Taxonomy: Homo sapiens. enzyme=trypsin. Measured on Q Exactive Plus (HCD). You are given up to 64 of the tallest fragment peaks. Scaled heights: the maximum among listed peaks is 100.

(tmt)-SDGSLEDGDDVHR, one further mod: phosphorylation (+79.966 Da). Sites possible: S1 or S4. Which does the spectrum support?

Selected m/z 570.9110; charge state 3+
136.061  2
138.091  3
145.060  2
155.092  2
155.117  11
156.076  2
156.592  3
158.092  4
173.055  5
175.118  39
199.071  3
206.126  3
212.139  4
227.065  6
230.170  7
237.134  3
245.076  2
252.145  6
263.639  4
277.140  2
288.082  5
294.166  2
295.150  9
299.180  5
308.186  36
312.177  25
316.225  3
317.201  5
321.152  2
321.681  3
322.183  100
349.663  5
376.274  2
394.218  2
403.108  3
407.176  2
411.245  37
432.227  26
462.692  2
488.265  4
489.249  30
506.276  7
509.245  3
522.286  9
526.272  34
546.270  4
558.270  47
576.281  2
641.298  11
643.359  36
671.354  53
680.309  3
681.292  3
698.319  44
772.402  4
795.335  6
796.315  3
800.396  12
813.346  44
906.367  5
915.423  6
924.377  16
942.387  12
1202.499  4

With the modification on S4 there is a fit to b_1 at 317.201, b_2 at 432.227 and b_3 at 489.249; with it on S1 there is not. Result: site S4, (tmt)-SDGS(ph)LEDGDDVHR.

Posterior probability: 0.99
Assignments:
671.354: b_5-H3PO4
558.270: b_4-H3PO4
813.346: y_7
698.319: y_6
175.118: y_1
411.245: y_3
526.272: y_4
489.249: b_3
432.227: b_2
312.177: y_2
924.377: y_8-H2O
800.396: b_6-H3PO4
942.387: y_8
641.298: y_5
295.150: y_2-NH3
230.170: intact tag
795.335: y_7-H2O
227.065: internal ED-H2O
915.423: b_7-H3PO4
288.082: internal DGD
173.055: internal DG
317.201: b_1
349.663: y_6++
1202.499: b_10-H3PO4
263.639: y_4++
158.092: y_1-NH3
796.315: y_7-NH3
403.108: internal DGDD
156.592: y_2++
206.126: y_3++
509.245: y_4-NH3
680.309: y_6-H2O
237.134: internal VH
681.292: y_6-NH3
407.176: y_7++
394.218: y_3-NH3
321.152: y_5++
145.060: internal DG-CO
462.692: y_8-H2O++
245.076: internal ED
294.166: y_2-H2O